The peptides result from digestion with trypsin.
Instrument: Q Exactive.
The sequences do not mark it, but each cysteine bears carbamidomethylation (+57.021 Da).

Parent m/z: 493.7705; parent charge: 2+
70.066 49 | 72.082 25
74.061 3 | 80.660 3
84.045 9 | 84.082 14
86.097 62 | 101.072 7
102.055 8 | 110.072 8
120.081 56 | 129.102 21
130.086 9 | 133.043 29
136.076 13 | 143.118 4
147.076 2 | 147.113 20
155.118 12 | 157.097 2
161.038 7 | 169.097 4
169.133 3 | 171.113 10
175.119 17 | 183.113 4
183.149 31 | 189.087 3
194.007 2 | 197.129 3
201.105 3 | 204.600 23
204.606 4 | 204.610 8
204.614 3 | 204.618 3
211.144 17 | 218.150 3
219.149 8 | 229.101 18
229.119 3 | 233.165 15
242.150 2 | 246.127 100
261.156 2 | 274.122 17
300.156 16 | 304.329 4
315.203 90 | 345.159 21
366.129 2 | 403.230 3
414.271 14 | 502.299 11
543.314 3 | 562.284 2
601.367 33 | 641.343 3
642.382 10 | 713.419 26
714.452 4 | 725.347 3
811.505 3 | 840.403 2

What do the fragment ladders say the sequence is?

The neutral mass of the precursor (m/z 493.7705, 2+) is 985.526 Da.

y series, C-terminal end first, starting from the mass of water plus a proton (19.018):
y1 147.113: +128.095 = K
y2 218.150: +71.037 = A
y3 315.203: +97.053 = P
y4 414.271: +99.068 = V
y5 543.314: +129.043 = E
y6 642.382: +99.068 = V
y7 713.419: +71.037 = A
Last y -> MH+ (whole peptide): 273.11 = tentatively C(+57.02) + L/I, or S + W, order unknown

b series, reading in from the N-terminus, initial value a proton (1.007):
b2 274.122: +273.115 = tentatively C(+57.02) + L/I, or S + W, order unknown
b3 345.159: +71.037 = A

Combined: [gap 273.115]AVEVPAK. These steps give only the mass of each gap.

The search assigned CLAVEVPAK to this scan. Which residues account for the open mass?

273.115 = C[Carbamidomethyl]L (calculated 273.115)
Its calculated mass is 985.527 Da, and the precursor gives 985.526.

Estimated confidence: confident
What each peak is:
| m/z | ion |
|---|---|
| 147.113 | y1 |
| 218.150 | y2 |
| 315.203 | y3 |
| 414.271 | y4 |
| 543.314 | y5 |
| 642.382 | y6 |
| 713.419 | y7 |
| 274.122 | b2 |
| 345.159 | b3 |
| 129.102 | y1-H2O |
| 130.086 | y1-NH3 |
| 133.043 | a1 |
| 246.127 | a2 |
| 143.118 | internal AV-CO |
| 169.097 | internal PA |
| 169.133 | internal VP-CO |
| 171.113 | internal AV |
| 197.129 | internal VP |
| 229.119 | internal VE |
| 300.156 | internal AVE |
| 70.066 | imm P |
| 72.082 | imm V |
| 84.045 | imm E-H2O |
| 84.082 | imm K-NH3 |
| 86.097 | imm L/I |
| 102.055 | imm E |